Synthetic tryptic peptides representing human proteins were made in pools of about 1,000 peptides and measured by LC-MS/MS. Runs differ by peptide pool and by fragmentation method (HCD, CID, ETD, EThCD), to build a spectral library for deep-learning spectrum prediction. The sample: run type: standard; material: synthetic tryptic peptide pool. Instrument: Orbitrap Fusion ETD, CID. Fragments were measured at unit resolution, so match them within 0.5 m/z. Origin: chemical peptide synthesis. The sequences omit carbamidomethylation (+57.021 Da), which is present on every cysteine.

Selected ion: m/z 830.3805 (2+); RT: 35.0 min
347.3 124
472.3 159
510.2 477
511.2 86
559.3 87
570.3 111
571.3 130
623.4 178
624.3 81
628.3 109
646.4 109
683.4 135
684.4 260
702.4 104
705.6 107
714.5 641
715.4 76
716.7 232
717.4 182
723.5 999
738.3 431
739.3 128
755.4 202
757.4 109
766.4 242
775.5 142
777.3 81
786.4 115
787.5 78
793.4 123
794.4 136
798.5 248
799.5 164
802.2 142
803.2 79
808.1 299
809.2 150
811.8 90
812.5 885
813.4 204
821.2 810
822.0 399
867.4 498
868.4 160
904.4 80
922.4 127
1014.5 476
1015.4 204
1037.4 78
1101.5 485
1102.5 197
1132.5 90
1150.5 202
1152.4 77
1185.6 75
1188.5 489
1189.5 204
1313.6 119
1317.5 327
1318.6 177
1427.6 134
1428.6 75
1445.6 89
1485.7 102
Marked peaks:
ion	m/z
y3	347.3
y4	510.2
y5	623.4
y6	738.3
y7	867.4
y8	1014.5
y9	1101.5
y10	1188.5
y11	1317.5
y12	1445.6
y12²⁺	723.5
b4	472.3
b5	559.3
b6	646.4
b7	793.4
b8	922.4
b9	1037.4
b10	1150.5
b11	1313.6
b13	1485.7
y12-H2O	1427.6
y12-H2O²⁺	714.5
b6-H2O	628.3
b8-H2O	904.4
b10-H2O	1132.5
precursor-H2O²⁺	821.2
y4 13C	511.2
y5 13C	624.3
y6 13C	739.3
y7 13C	868.4
y8 13C	1015.4
y9 13C	1102.5
y10 13C	1189.5
y11 13C	1318.6
Top hit: TLQESSFEDIM(diox)ATR 0.90
Modifications: dioxidation on M11 | Elemental formula: C68H110N18O28S | Explained intensity: 62% | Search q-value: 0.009